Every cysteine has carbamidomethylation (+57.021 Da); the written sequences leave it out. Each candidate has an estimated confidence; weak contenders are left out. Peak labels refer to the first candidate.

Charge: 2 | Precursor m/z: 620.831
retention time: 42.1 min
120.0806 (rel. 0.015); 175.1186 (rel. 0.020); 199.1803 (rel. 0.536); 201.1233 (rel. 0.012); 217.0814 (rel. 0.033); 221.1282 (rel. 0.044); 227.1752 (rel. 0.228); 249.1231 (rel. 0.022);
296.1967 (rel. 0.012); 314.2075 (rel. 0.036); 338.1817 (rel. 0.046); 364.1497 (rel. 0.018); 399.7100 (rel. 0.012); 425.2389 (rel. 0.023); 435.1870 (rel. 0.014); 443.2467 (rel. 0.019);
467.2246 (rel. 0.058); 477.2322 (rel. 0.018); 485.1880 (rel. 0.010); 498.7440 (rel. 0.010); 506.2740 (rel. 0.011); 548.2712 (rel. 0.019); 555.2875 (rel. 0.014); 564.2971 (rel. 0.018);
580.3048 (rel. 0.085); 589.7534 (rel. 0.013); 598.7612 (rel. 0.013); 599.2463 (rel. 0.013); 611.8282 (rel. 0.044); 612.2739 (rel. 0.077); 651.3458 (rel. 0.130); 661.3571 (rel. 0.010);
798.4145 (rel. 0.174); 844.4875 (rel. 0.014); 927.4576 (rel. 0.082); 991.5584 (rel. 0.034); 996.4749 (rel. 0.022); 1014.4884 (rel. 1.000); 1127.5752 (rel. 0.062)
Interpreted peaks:
120.0806: Imm-F
175.1186: y1
199.1803: a2
201.1233: int(IS)
217.0814: int(SE)
227.1752: b2
296.1967: b3-H2O
314.2075: b3
338.1817: y2
364.1497: int(SEF)
399.7100: y6^2
425.2389: b4-H2O
435.1870: int(SEFA)
443.2467: b4
467.2246: y3
477.2322: int(ISEF)
498.7440: y8-H2O^2
555.2875: y9-H2O^2
580.3048: y4
611.8282: p-H2O^2
651.3458: y5
661.3571: b6
798.4145: y6
927.4576: y7
996.4749: y8-H2O
1014.4884: y8
1127.5752: y9
Peptide candidates:
- IISEFALEYR (99%)
Modifications: none | Elemental formula: C58H89N13O17 | Share of listed intensity explained: 90% | Cleavages seen: 9 of 9 | Neutral mass: 1239.647 Da

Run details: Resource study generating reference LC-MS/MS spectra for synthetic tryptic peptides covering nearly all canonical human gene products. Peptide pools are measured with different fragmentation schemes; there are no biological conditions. Recorded for this sample: run type: standard. Peptide fragmentation: HCD. No biological sample was used; the peptides were synthesised.